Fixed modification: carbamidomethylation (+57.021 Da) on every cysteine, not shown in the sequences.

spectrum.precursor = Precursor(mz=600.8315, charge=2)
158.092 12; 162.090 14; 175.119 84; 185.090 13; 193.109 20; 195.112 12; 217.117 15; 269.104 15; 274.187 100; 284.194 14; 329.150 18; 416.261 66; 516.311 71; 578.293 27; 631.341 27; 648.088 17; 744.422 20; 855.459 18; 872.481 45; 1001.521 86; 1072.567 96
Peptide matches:
- KAEQIDLEVR 99%
Theoretical neutral mass: 1199.6510 Da; Share of listed intensity explained: 71%; Backbone bonds with an ion: 8 of 9; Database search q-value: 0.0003; Observed mass: 1199.648 Da; Order taken from the database: L7-E8
Assignments:
158.092 12 y(1)-NH3; 162.090 14 unassigned; 175.119 84 y(1); 185.090 13 unassigned; 193.109 20 unassigned; 195.112 12 unassigned; 217.117 15 unassigned; 269.104 15 unassigned; 274.187 100 y(2); 284.194 14 unassigned; 329.150 18 unassigned; 416.261 66 unassigned; 516.311 71 y(4); 578.293 27 unassigned; 631.341 27 y(5); 648.088 17 unassigned; 744.422 20 y(6); 855.459 18 y(7)-NH3; 872.481 45 y(7); 1001.521 86 y(8); 1072.567 96 y(9)

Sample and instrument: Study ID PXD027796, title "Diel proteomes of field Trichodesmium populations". Conditions of this sample: organism: Trichodesmium; material: colonies of mixed morphology; setting: open ocean surface, subtropical Atlantic; extract: SDS protein extract, tryptic digest. Peptides were produced with trypsin as the protease. Mass spectrometer: Q Exactive HF.